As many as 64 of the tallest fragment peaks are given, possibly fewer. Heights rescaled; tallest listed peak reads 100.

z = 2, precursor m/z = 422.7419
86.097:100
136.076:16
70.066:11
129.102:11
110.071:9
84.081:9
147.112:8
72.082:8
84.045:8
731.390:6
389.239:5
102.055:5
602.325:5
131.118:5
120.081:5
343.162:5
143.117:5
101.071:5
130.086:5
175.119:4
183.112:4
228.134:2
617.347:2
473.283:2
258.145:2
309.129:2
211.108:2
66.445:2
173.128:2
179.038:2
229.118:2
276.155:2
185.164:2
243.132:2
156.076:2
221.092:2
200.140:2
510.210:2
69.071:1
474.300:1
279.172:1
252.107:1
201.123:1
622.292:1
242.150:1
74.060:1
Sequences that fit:
1) LNDILEK	0.45
2) INDLIEK	0.45
Observed mass: 843.469 Da
Annotation for the first candidate:
imm. E-H2O: 84.045
imm. K-NH3: 84.081
imm. L/I: 86.097
imm. E: 102.055
y1-H2O: 129.102
y1-NH3: 130.086
y1: 147.112
a2: 200.140
int(DI-CO): 201.123
b2-NH3: 211.108
b2: 228.134
int(DI): 229.118
int(LE): 243.132
y2-H2O: 258.145
y2: 276.155
b3: 343.162
y3: 389.239
y5: 617.347
y6: 731.390

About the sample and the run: The proteins had been digested by trypsin. The measurements were made on Q Exactive Plus.